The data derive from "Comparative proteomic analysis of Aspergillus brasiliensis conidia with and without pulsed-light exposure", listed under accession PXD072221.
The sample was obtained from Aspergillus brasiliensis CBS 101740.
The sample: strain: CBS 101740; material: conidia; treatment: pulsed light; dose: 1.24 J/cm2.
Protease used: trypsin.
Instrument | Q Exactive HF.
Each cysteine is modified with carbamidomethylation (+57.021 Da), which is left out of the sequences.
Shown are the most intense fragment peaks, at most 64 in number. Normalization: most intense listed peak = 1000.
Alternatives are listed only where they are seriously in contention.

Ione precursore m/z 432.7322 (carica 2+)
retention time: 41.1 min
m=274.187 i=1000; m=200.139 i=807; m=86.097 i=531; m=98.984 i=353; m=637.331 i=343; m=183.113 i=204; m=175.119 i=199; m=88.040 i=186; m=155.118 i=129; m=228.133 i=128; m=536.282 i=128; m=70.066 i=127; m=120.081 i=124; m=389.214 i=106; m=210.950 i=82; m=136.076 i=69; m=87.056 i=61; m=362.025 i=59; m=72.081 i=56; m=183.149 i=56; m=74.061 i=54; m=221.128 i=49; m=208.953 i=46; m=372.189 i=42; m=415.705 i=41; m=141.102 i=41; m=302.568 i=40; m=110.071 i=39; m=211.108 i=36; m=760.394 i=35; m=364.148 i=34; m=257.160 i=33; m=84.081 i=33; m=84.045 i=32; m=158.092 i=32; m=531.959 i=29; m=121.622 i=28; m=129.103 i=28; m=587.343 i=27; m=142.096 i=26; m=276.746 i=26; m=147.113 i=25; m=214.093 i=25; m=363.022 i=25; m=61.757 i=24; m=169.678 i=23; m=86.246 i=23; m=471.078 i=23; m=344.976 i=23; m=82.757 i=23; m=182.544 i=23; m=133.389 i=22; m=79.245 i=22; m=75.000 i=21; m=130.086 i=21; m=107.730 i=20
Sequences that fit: {"NLTFDVR": "99%"}
Mods: none; Chemical formula: C38H61N11O12; Theoretical neutral mass: 863.4501 Da; Precursor error: -0.3 ppm; Source protein: Zn(2)-C6 fungal-type domain-containing protein (ASPBRDRAFT_57409, A0A1L9UB47); Organism: Aspergillus brasiliensis; Precursor neutral mass: 863.450 Da; Residues whose order the peaks leave open: N1-L2
Fragment matches:
72.08 immonium V
74.06 immonium T
86.10 immonium L/I
87.06 a1
88.04 immonium D
120.08 immonium F
158.09 y1-NH3
175.12 y1
200.14 a2
211.11 b2-NH3
228.13 b2
257.16 y2-NH3
274.19 y2
364.15 int(TFD)
372.19 y3-NH3
389.21 y3
536.28 y4
637.33 y5